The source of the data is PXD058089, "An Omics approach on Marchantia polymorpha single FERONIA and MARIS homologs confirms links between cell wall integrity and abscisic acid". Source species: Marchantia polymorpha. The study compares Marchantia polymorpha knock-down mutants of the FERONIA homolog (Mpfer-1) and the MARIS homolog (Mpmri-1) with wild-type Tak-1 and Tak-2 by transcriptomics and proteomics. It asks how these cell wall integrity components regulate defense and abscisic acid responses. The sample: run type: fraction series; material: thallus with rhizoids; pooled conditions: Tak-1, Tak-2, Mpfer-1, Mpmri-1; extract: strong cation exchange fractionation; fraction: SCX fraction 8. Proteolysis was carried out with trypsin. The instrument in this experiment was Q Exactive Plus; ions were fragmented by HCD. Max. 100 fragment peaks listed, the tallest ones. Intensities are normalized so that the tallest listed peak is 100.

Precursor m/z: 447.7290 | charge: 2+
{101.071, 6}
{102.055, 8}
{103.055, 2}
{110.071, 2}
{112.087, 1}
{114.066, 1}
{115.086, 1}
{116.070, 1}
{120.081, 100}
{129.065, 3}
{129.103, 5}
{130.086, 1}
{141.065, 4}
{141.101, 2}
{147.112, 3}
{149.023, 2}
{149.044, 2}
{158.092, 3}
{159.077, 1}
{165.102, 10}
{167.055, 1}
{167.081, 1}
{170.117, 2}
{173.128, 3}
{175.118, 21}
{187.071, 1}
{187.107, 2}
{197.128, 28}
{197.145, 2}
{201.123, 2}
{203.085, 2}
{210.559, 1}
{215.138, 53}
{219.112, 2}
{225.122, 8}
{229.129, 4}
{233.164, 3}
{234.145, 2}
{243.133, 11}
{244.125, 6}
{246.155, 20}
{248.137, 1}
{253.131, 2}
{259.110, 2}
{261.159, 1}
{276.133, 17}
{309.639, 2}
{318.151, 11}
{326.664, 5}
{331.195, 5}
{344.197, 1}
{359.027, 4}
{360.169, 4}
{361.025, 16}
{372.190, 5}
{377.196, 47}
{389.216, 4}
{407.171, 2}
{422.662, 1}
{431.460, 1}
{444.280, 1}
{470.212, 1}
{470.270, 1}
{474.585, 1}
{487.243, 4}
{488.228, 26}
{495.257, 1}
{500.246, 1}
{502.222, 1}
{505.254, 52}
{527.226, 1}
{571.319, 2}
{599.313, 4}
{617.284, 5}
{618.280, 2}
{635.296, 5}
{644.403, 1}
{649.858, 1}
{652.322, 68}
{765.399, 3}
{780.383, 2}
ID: ELFQMAR
Match probability: 99%
Molecular formula: C39H63N11O11S
Monoisotopic mass: 893.4429 Da
Mass error: +0.6 ppm
Protein: AAA+ ATPase domain-containing protein (AXG93_4324s1190, A0A176W1N3)
Protein positions: 252-258
Organism: Marchantia polymorpha
Measured neutral mass: 893.443 Da
Ion assignments:
- 120.081: F immonium
- 652.322: y5
- 215.138: a2
- 505.254: y4
- 377.196: y3
- 488.228: y4-NH3
- 175.118: y1
- 246.155: y2
- 276.133: FQ internal
- 243.133: b2
- 318.151: y5-NH3++
- 225.122: b2-H2O
- 102.055: a1
- 101.071: Q immonium
- 635.296: y5-NH3
- 326.664: y5++
- 372.190: b3-H2O
- 229.129: y2-NH3
- 389.216: LFQ internal
- 360.169: y3-NH3
- 487.243: y4-H2O
- 158.092: y1-NH3
- 233.164: LF-CO internal
- 765.399: y6
- 407.171: FQM internal
- 253.131: y4++
- 203.085: MA internal
- 261.159: LF internal
- 248.137: FQ-CO internal
- 500.246: b4-H2O
- 112.087: R-NH3 immonium